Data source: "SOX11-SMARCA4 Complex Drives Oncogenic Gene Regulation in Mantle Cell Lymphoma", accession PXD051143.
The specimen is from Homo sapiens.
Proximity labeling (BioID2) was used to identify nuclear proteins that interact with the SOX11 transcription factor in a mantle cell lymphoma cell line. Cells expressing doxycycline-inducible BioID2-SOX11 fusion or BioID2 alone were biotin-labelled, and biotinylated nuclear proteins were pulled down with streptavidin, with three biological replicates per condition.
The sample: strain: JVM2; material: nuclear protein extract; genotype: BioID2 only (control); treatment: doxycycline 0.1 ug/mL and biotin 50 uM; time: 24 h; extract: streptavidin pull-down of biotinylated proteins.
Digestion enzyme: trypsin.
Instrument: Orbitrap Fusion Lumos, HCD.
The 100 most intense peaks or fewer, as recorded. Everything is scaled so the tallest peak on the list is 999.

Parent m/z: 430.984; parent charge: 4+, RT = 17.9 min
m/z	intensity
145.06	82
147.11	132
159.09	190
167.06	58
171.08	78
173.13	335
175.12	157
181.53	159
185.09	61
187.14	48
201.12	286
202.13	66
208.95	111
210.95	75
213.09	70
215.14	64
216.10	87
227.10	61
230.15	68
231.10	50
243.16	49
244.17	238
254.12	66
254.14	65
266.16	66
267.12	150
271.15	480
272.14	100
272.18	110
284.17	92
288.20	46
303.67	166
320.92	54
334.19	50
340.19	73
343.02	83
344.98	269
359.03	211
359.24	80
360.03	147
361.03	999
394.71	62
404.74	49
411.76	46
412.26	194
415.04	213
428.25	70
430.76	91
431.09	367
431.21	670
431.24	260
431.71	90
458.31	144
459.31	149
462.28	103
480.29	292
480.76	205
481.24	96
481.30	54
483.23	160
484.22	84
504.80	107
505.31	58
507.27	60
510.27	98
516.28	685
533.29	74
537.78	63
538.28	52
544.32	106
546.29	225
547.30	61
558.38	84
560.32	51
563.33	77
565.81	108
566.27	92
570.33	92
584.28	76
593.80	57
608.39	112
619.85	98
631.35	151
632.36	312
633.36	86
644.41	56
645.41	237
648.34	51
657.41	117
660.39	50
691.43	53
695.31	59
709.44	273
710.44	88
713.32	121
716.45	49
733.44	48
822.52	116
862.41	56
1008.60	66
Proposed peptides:
1) RNPDTQ[Deamidated]WITKPVHK, almost certain, 99%
Modifications: deamidation on Q6
Explained intensity: 23%
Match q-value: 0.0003
Peaks accounted for:
- 147.11: y1
- 284.17: y2
- 480.29: y4
- 608.39: y5
- 709.44: y6
- 822.52: y7
- 411.76: y7^2+
- 1008.60: y8
- 504.80: y8^2+
- 619.85: y10^2+
- 271.15: b2
- 483.23: b4
- 584.28: b5
- 713.32: b6
- 266.16: y2-18
- 462.28: y4-18
- 691.43: y6-18
- 560.32: y9-18^2+
- 254.12: b2-17
- 566.27: b5-18
- 695.31: b6-18
- 243.16: a2
- 334.19: internal PVH
- 159.09: imm. W
- 481.30: y4 M+1
- 505.31: y8^2+ M+1
- 710.44: y6 M+1